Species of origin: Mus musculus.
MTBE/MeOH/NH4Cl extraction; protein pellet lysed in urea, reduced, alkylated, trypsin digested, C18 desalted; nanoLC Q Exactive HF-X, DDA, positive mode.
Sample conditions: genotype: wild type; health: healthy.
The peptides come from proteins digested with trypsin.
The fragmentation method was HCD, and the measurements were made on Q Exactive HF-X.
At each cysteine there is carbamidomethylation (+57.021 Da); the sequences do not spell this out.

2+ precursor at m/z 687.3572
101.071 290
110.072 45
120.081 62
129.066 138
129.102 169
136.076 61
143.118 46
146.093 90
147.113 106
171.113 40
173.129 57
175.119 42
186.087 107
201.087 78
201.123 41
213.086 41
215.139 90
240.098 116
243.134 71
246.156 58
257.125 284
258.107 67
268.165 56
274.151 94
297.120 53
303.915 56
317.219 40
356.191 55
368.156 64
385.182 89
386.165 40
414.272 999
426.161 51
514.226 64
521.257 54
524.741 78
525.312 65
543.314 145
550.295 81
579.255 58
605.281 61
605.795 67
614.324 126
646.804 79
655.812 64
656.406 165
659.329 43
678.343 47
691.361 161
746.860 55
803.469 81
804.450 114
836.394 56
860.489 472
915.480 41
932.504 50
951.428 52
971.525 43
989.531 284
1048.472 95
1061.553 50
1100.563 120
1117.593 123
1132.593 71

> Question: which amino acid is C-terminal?
Lysine (K).

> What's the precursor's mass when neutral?
(m/z − 1.00728) × 2 = 1372.700 Da.

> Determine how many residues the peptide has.
13 amino acid residues.

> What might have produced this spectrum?
AGQQEGFLEPGLK - confident

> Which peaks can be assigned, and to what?
y1 = 147.11; y3 = 317.22; y4 = 414.27; y5 = 543.31; y7 = 803.47; y8 = 860.49; y9 = 989.53; y10 = 1117.59; b2 = 129.07; b3 = 257.13; b4 = 385.18; b5 = 514.23; y1-H2O = 129.10; y9-H2O = 971.53; y10-NH3 = 1100.56; y10-H2O^2+ = 550.30; y11-H2O^2+ = 614.32; b3-NH3 = 240.10; b4-NH3 = 368.16; a2 = 101.07; internal GL-CO = 143.12; internal GL = 171.11; internal GQ = 186.09; internal QE = 258.11; internal PGL = 268.17; internal QQE = 386.17; Imm-F = 120.08
Another precursor seems to contribute: ELAEQLGLSTGEK, 2+, precursor 687.86. Ions: b2 = 243.13; y5 = 521.26; y7 = 691.36; y8 = 804.45; y9 = 932.50; y10 = 1061.55; y11 = 1132.59